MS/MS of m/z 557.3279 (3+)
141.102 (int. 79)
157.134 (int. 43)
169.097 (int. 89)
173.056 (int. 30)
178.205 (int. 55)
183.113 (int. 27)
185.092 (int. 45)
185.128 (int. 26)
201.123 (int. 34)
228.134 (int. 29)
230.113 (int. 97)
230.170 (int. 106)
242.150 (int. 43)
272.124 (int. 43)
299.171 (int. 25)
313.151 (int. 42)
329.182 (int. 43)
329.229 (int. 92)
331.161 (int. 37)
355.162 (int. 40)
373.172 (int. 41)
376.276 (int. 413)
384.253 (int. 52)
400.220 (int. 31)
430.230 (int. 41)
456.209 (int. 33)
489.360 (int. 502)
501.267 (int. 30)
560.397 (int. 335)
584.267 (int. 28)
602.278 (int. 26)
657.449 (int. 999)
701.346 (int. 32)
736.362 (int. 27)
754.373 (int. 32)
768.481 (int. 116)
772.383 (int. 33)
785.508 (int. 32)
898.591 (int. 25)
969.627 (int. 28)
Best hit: GDVTTQVALQPALK(tmt)
Conf.: high, 99%
Chemical formula: C71[13C]4H129N18[15N]O23; Calculated mass: 1668.9613 Da; Error: +0.3 ppm; Matched intensity: 95%; Backbone bonds with an ion: 11 of 13; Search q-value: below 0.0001; Protein match: Superoxide dismutase [Mn], mitochondrial (Sod2, P09671); Protein positions: 76-89; Neutral mass: 1668.962 Da; Order not fixed by the main ion series: G1-D2, T5-Q6
Matched peaks: y(4) 657.45; y(2) 489.36; y(1) 376.28; y(3) 560.40; y(5)-NH3 768.48; intact tag 230.17; int TQ 230.11; y(4) 2+ 329.23; int PA 169.10; int PA-CO 141.10; int TQV 329.18; b(3) 272.12; int AL-CO 157.13; int LQ 242.15; int TTQ-H2O 313.15; b(4) 373.17; int VTTQ 430.23; b(4)-H2O 355.16; int TTQ 331.16; int VT 201.12; b(8) 772.38; b(5)-H2O 456.21; y(5) 785.51; b(7) 701.35; b(8)-H2O 754.37; int TQVA 400.22; b(2) 173.06; int QV 228.13; b(6)-H2O 584.27; y(7) 969.63; int VT-H2O 183.11; int AL 185.13; b(6) 602.28; int QVA 299.17; y(6) 898.59

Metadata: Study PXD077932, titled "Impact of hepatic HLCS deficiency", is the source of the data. This one is from Mus musculus. The sample: run type: fraction series; material: liver; genotype: Hlcs floxed; time: 24 h fasted; tmt mix: eGFP-injected control and iCre-injected Hlcs liver knockout; fraction: 15. The digesting enzyme was trypsin. Acquisition: HCD on Orbitrap Fusion Lumos.